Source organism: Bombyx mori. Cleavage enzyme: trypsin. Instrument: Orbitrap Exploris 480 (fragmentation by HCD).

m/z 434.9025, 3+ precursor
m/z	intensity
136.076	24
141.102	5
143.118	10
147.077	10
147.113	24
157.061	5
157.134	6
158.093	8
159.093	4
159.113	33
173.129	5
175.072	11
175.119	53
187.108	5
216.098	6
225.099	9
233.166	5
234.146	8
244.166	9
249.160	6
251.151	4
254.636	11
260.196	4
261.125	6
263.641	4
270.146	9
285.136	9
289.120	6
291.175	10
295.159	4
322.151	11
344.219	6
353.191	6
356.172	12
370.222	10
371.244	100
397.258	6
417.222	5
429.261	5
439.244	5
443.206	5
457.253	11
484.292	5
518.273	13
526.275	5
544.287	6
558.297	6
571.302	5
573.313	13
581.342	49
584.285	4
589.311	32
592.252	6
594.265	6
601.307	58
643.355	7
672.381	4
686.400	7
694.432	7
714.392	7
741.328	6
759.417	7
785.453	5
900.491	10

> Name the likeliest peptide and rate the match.
RVNSSGIAFHSK
P(correct): 99%

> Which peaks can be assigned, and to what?
* 147.113 = y1
* 234.146 = y2
* 263.641 = b5-H2O²⁺
* 295.159 = y5²⁺
* 353.191 = b3-NH3
* 356.172 = AFH internal
* 370.222 = b3
* 429.261 = a4
* 439.244 = b4-H2O
* 443.206 = AFHS internal
* 457.253 = b4
* 518.273 = y4
* 526.275 = b5-H2O
* 544.287 = b5
* 571.302 = y5-H2O
* 573.313 = a6
* 584.285 = b6-NH3
* 589.311 = y5
* 601.307 = b6
* 686.400 = a7
* 714.392 = b7
* 759.417 = y7

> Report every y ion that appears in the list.
y1, y2, y4, y5 and y7.